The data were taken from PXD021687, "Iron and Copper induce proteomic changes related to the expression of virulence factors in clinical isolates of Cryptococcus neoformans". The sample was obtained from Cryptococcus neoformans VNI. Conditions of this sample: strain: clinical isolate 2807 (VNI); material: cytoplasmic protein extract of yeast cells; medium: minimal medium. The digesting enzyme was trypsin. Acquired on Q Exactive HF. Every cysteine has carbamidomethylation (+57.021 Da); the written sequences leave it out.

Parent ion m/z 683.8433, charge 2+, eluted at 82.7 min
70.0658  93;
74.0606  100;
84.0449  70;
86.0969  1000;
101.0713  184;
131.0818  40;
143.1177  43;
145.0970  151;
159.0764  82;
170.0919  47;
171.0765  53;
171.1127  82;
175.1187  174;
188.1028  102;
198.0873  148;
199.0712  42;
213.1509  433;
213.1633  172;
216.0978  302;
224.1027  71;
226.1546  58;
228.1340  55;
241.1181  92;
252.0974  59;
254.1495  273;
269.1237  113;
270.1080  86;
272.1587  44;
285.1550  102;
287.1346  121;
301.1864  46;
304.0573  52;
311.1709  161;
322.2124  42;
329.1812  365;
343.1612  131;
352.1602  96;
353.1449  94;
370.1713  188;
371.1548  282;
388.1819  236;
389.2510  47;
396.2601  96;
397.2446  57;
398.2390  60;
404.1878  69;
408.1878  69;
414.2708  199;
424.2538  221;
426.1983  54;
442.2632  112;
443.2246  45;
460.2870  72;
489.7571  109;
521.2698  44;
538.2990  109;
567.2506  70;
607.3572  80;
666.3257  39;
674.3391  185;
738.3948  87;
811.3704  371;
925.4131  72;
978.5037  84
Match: GTIGINPFYNDR (high)
Chemical formula: C61H91N17O19
Precursor error: +3.2 ppm
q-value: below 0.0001
Organism: Cryptococcus neoformans
Fragment matches: 86.10 Imm-L/I; 811.37 y(6); 329.18 b(4); 254.15 b(3)-H2O; 424.25 b(5)-H2O; 414.27 a(5); 175.12 y(1); 311.17 b(4)-H2O; 442.26 b(5); 538.30 b(6)-H2O; 285.16 internal GIN; 74.06 Imm-T; 70.07 Imm-P; 159.08 b(2); 925.41 y(7); 567.25 y(4); 404.19 y(3); 408.19 internal PFY; 398.24 internal IGIN; 301.19 a(4); 272.16 b(3); 131.08 a(2)